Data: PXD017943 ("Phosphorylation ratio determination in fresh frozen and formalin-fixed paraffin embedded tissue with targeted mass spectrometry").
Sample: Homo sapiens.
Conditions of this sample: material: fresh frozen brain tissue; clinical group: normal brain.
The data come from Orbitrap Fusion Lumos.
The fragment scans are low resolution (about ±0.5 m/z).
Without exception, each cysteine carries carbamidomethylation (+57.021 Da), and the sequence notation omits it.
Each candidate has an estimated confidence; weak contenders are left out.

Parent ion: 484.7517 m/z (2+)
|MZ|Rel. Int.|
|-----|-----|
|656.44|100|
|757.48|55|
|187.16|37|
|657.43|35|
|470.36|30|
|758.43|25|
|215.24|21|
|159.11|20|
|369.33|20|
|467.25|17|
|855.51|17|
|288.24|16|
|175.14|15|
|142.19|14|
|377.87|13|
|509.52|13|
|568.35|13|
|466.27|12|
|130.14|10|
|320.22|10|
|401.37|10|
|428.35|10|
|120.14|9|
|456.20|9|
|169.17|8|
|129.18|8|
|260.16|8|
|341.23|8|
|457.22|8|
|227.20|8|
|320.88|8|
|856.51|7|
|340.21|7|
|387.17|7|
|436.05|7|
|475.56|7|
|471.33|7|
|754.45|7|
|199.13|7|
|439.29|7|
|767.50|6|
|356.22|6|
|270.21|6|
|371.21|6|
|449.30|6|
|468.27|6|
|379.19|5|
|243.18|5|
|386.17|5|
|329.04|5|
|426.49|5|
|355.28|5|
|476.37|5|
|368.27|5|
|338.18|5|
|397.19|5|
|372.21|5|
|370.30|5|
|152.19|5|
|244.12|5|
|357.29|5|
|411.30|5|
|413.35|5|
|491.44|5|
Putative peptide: ITWS(+79.97)IIR, probability 0.99
Molecular formula: C42H70N11O13P
Calculated monoisotopic mass: 967.4892 Da
Bonds covered: 5 of 6
Protein: V-type proton ATPase catalytic subunit A (ATP6V1A, P38606)
Neutral mass: 967.489 Da
Fragment matches:
| m/z | ion |
|---|---|
| 175.14 | y1 |
| 288.24 | y2 |
| 568.35 | y4 |
| 754.45 | y5 |
| 377.87 | y5++ |
| 855.51 | y6 |
| 428.35 | y6++ |
| 215.24 | b2 |
| 270.21 | y2-H2O |
| 656.44 | y5-H3PO4 |
| 757.48 | y6-H3PO4 |
| 187.16 | a2 |
| 401.37 | y3 or b3 |
| 470.36 | y4-H3PO4 or b4-H3PO4 |
| 159.11 | immonium W |
| 657.43 | y5-H3PO4 M+1 |
| 758.43 | y6-H3PO4 M+1 |
| 856.51 | y6 M+1 |